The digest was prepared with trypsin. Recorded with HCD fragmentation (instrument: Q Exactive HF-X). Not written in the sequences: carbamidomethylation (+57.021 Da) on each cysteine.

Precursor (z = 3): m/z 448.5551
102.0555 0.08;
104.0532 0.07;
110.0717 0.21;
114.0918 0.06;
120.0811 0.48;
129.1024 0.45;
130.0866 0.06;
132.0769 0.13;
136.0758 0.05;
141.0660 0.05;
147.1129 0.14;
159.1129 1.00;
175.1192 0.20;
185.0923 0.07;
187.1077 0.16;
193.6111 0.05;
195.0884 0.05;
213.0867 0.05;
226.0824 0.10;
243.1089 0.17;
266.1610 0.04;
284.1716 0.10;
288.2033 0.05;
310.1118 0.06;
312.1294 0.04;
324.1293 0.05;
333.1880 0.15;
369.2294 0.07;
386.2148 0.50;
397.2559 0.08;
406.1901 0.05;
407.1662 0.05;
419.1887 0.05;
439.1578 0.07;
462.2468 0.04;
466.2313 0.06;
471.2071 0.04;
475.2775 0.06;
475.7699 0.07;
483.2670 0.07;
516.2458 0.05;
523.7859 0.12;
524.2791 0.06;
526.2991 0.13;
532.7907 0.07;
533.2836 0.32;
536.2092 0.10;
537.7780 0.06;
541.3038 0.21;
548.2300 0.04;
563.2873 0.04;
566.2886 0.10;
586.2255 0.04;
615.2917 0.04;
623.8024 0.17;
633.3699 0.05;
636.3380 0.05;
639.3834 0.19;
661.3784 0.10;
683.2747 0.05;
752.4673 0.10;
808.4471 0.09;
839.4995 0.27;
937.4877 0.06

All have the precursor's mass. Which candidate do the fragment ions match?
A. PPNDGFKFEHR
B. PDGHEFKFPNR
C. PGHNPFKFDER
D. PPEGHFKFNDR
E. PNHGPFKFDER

B = PDGHEFKFPNR. Count the b and y ions that match: 2 for A, 15 for B, 4 for C, 2 for D and 4 for E.

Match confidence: confident, 99%
Explained peaks: {"imm E": 102.0555, "imm H": 110.0717, "imm F": 120.0811, "y1": 175.1192, "a2": 185.0923, "y3^2": 193.6111, "b2": 213.0867, "GHE internal": 324.1293, "y3": 386.2148, "b7^2": 406.1901, "b4": 407.1662, "DGHE internal": 439.1578, "b8-NH3^2": 471.2071, "y4": 533.2836, "b5": 536.2092, "y8^2": 537.7780, "y9^2": 566.2886, "y10-NH3^2": 615.2917, "y10^2": 623.8024, "y5": 661.3784, "b6": 683.2747, "y6": 808.4471, "y7": 937.4877}